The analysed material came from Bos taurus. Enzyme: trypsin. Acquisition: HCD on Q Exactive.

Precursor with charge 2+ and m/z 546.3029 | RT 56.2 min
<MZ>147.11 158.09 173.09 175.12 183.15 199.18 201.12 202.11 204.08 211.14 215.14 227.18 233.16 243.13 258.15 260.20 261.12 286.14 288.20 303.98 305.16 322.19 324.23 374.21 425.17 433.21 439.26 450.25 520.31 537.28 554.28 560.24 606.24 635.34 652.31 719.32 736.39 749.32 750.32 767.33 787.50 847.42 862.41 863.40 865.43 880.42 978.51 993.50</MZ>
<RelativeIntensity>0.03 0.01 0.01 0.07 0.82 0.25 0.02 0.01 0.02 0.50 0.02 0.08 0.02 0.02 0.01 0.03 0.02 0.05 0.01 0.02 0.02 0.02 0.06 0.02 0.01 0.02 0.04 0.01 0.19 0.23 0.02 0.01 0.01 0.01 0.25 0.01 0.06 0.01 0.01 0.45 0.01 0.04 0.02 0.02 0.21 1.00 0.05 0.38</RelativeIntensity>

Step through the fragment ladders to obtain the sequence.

Charge 2+ and m/z 546.3029 put the neutral mass of the precursor at 1090.591 Da.

y-ion series, C-terminus onward, starting at 19.018 (water plus a proton):
y1 147.11: +128.09 = K
y2 260.20: +113.09 = L/I
y4 520.31: +260.11 = possibly L/I + M(+15.99), or P + Y
y5 635.34: +115.03 = D
y6 736.39: +101.05 = T
y7 865.43: +129.04 = E
y8 978.51: +113.08 = L/I
Beyond the last y ion, up to the whole peptide (MH+): 113.09 = L/I

What the steps support is LLETD<260.11>LK; they leave the rest open. Any L could be I.

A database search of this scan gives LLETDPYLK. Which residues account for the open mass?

260.11 Da is PY, whose residues add up to 260.116.
Whole peptide: calculated 1090.591 Da, measured 1090.591.

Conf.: high
Matched peaks:
  147.11 y1 +K
  260.20 y2 +L
  520.31 y4 +PY
  635.34 y5 +D
  736.39 y6 +T
  865.43 y7 +E
  978.51 y8 +L
  227.18 b2 +LL
  847.42 y7-H2O
  439.26 b4-H2O
  554.28 b5-H2O
  199.18 a2